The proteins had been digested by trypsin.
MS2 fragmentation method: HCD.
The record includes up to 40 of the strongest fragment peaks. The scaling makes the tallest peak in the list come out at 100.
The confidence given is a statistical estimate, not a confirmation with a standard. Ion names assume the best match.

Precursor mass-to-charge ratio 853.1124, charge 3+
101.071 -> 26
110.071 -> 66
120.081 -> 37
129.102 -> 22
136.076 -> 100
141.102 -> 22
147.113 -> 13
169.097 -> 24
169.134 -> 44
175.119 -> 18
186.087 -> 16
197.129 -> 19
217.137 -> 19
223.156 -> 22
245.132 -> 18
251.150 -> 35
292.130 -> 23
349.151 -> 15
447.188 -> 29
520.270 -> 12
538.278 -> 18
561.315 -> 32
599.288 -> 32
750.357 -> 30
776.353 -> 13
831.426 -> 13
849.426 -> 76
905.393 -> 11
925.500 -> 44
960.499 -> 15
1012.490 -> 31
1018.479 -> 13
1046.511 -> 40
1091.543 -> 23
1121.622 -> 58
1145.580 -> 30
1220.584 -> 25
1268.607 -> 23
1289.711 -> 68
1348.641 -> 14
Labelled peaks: 147.113 [y_1 +K]; 925.500 [y_9]; 1121.622 [y_11 +PV]; 561.315 [y_11(2+)]; 1289.711 [y_13 +PA]; 251.150 [b_2 +HL]; 538.278 [b_4 +WT]; 750.357 [b_6 +PD]; 849.426 [b_7 +V]; 1012.490 [b_8 +Y]; 599.288 [b_10(2+) +QG]; 1268.607 [b_11 +A]; 129.102 [y_1-H2O]; 1145.580 [y_22-NH3(2+)]; 520.270 [b_4-H2O]; 1348.641 [b_12-NH3]; 223.156 [a_2]; 141.102 [int AP-CO]; 169.097 [int AP]; 169.134 [int PV-CO]; 186.087 [int QG]; 197.129 [int PV]; 292.130 [int YQ]; 349.151 [int YQG]; 101.071 [Imm-Q]; 110.071 [Imm-H]; 120.081 [Imm-F]; 136.076 [Imm-Y]
Best hit: HLWTPDVYQGAPAPVSTFLATASK
Reliability: 90%
Formula: C119H177N29O34
Monoisotopic mass: 2556.3013 Da
Backbone bonds with an ion: 10 of 23
Peptide ends: one end was not made by the enzyme
Stretches of unproven order: H1-L2, W3-T4, P5-D6, Q9-G10, P12-A13, P14-V15, S16-S23